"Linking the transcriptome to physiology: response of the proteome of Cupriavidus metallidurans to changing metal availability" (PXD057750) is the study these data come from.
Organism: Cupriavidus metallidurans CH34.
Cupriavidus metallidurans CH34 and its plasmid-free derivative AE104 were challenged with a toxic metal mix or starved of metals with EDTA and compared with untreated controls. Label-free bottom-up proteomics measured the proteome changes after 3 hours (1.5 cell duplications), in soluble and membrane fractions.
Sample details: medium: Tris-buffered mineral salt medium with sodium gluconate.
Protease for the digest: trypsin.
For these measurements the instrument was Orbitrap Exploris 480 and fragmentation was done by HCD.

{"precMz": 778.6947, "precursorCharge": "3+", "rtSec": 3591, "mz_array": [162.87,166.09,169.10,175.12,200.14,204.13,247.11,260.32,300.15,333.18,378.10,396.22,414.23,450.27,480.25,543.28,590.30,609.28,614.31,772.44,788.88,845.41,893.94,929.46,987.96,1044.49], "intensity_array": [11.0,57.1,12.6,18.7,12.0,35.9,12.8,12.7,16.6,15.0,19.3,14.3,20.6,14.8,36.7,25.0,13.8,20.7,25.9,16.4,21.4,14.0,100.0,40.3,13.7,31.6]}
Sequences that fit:
1) VM[Oxidation]DDAPLTC[Carbamidomethyl]TPETDVNEVRR [90%]
PTMs: oxidation on M2 and carbamidomethylation on C9
Formula: C94H156N28O37S2
Error: -0.2 ppm
Bonds covered: 7 of 19
Taxon: Cupriavidus metallidurans
Neutral mass: 2333.062 Da
Order not shown by the fragments: V1-M2, T8-D14, V15-R19
Annotation:
AP internal: 169.10
y1: 175.12
b2: 247.11
M[Oxidation]DD internal: 378.10
y6: 772.44
y13 2+: 788.88
y14 2+: 845.41
y15 2+: 893.94
y16 2+: 929.46
y18 2+: 1044.49